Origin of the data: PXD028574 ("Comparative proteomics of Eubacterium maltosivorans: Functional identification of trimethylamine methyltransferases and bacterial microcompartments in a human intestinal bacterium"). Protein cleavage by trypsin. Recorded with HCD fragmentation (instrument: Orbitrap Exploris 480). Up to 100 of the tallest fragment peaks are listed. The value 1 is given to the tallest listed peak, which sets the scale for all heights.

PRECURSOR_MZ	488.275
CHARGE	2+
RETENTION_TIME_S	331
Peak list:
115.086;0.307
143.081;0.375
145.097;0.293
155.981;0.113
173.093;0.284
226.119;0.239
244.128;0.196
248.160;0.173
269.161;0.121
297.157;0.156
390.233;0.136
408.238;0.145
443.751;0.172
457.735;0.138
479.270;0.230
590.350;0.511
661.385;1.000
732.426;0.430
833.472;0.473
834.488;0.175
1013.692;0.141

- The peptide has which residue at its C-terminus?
  Lysine [K].

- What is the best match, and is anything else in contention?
  AATAATVAATK
Assignment confidence: 0.99

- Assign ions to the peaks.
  [(248.160, "y2 +TK"), (390.233, "y4 +AA"), (590.350, "y6 +TV"), (661.385, "y7 +A"), (732.426, "y8 +A"), (833.472, "y9 +T"), (143.081, "b2 +AA"), (244.128, "b3 +T"), (408.238, "y9-18^2+"), (443.751, "y10-18^2+"), (226.119, "b3-18"), (297.157, "b4-18"), (115.086, "a2"), (479.270, "precursor-18^2+"), (145.097, "internal-AT-28"), (173.093, "internal-AT")]

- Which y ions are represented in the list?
  y2, y4, y6, y7, y8 and y9.

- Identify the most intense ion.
  The ion at m/z 661.385 is y7, corresponding to the last 7 residues (ATVAATK), charge 1+.

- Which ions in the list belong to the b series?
  b2 and b3.

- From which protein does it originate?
  Oleate hydratase (CPZ25_004205, A0A4V1GLQ0), residues 21 to 31.